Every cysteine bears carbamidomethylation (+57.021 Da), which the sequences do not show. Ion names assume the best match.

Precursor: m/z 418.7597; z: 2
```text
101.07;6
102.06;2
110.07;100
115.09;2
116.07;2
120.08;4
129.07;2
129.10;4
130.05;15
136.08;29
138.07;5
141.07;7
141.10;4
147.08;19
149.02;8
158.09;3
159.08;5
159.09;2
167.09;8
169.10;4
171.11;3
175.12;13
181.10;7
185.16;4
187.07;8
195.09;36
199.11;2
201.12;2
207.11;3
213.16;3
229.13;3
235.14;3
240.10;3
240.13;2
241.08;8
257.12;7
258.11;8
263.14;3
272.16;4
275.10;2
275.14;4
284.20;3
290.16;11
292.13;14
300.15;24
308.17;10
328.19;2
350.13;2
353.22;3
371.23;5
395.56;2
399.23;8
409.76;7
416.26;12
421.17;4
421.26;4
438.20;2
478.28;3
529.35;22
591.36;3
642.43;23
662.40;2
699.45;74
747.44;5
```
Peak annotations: 175.12: y1, 416.26: y4, 529.35: y5, 642.43: y6, 699.45: y7, 195.09: b2, 308.17: b3, 421.26: b4, 478.28: b5, 591.36: b6, 662.40: b7, 158.09: y1-NH3, 229.13: y2-NH3, 290.16: b3-H2O, 167.09: a2, 409.76: precursor-H2O^2, 171.11: GL internal, 284.20: GLL internal, 110.07: immonium H
Peptide call: HGLLGLAR - 0.99
Mods: none
Chemical formula: C37H65N13O9
Monoisotopic mass: 835.5028 Da
Matched intensity: 56%
Cleavages seen: 7 of 7
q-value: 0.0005
Observed mass: 835.505 Da

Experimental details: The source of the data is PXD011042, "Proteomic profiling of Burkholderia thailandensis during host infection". Species in the dataset: Homo sapiens and Burkholderia thailandensis. Click reaction with biotin-alkyne and streptavidin enrichment; short SDS-PAGE lane cut into 10 bands, in-gel trypsin digestion; nanoLC C18 coupled to Q Exactive, data-dependent top-15, label-free spectral counting. Experimental condition: extract: total lysate (input); fraction: gel band 9. Proteolytic enzyme: trypsin. The peptides were measured on Q Exactive.